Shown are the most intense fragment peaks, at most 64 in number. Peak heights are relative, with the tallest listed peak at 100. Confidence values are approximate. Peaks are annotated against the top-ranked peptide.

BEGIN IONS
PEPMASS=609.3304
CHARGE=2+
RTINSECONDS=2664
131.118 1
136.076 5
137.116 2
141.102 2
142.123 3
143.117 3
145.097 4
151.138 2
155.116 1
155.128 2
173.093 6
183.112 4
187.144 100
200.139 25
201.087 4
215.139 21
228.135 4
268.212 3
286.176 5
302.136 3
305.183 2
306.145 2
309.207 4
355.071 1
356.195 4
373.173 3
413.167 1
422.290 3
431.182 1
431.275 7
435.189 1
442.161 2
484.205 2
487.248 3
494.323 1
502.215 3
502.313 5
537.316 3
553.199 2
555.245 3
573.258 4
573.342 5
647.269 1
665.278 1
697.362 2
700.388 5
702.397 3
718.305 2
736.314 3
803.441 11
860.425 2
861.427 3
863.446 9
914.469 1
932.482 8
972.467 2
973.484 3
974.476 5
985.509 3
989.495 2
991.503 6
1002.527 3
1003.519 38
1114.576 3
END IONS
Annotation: 155.13: y(1), 268.21: y(2), 431.28: y(3), 502.31: y(4), 702.40: y(6), 803.44: y(7), 932.48: y(8), 1003.52: y(9), 215.14: b(2), 286.18: b(3), 137.12: y(1)-18, 914.47: y(8)-18, 985.51: y(9)-18, 187.14: a(2), 173.09: internal-AE-28, 201.09: internal-AE, 302.14: internal-AET, 306.15: internal-AAY, 373.17: internal-TEAA, 435.19: internal-EAAY, 136.08: Imm-Y
First choice: TIAETEAAYLK(+8.01) (99%)
Mods: a heavy SILAC label on K11
Molecular formula: C48[13C]6H88N10[15N]2O19
Calculated monoisotopic mass: 1216.6431 Da
Precursor mass error: +2.6 ppm
Explained intensity: 62%
Cleavages seen: 8 of 10
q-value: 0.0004
Residues the ladder does not order: T1-I2, E6-A7

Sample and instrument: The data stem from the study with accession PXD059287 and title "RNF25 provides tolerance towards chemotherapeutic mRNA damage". Biological source: Homo sapiens. Experimental condition: strain: HAP1; material: cells; dose: 5 µM; time: 4 hours; extract: diGly (ubiquitin remnant) peptide enrichment. Protease: trypsin. Instrument = Q Exactive Plus; fragmentation = HCD.